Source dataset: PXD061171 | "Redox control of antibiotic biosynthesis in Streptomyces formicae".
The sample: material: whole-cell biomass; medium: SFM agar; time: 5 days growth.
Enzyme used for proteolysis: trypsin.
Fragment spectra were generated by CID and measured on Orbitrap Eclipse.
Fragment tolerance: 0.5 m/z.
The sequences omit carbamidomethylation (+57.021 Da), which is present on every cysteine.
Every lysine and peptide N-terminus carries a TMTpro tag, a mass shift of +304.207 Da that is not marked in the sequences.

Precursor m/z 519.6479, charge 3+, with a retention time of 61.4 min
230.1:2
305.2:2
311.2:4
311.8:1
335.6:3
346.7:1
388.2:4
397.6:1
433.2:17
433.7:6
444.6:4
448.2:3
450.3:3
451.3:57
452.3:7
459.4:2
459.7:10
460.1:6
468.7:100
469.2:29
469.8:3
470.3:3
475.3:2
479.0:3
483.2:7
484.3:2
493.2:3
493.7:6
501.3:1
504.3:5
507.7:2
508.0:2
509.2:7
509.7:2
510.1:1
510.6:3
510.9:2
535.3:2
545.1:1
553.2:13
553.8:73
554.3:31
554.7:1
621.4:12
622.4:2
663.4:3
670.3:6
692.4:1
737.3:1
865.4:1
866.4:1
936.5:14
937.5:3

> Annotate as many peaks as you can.
y3²⁺	311.2
b6²⁺ or y1-H2O	433.2
y1	451.3
b7-H2O²⁺	459.7
b7²⁺	468.7
y2-H2O	504.3
b2 or y9²⁺	553.2
b9²⁺	554.3
y3	621.4
b7	936.5
b7 M+1	937.5

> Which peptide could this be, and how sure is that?
FTPSGAAVAK
Posterior probability: 0.99

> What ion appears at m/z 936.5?
The peak at m/z 936.5 belongs to b7, i.e. the first 7 residues (FTPSGAA), charge 1+.

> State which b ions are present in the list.
b7 and b9.

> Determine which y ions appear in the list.
y1 and y3.